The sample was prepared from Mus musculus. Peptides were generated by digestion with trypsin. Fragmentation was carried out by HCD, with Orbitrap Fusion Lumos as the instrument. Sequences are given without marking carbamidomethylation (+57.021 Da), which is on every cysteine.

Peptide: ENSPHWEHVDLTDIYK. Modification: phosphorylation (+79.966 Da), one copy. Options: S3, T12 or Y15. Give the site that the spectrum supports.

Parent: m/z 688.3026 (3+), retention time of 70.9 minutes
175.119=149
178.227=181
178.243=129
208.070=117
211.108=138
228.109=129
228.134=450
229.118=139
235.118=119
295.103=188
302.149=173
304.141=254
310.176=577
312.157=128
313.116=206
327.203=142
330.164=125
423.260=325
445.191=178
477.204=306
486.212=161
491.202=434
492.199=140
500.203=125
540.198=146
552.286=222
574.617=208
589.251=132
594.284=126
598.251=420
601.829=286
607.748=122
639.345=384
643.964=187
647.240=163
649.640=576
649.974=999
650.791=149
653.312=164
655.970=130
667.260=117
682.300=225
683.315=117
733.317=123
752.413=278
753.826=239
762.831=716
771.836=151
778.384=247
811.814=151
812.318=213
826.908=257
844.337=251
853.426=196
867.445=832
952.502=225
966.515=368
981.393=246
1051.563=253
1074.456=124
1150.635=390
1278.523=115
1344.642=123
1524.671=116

Evidence: y6 at 752.413, y7 at 867.445 and y8 at 966.515. Fits S3. Does not fit T12. y2 at 310.176, y7 at 867.445 and y8 at 966.515: consistent with S3, not with Y15. site: S3 | peptide: ENS(+79.97)PHWEHVDLTDIYK.

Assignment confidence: confident, 99%
Annotated peaks: 310.176 (y2) | 312.157 (int. DLT-H2O) | 313.116 (b3-H3PO4) | 330.164 (int. DLT) | 423.260 (y3) | 445.191 (int. DLTD) | 500.203 (b8-H3PO4++) | 552.286 (y9++) | 647.240 (b10-H2O++) | 682.300 (precursor-H2O+++) | 752.413 (y6) | 771.836 (b13-H3PO4++) | 778.384 (y12++) | 811.814 (b13-H2O++) | 812.318 (b13-NH3++) | 826.908 (y13++) | 867.445 (y7) | 966.515 (y8)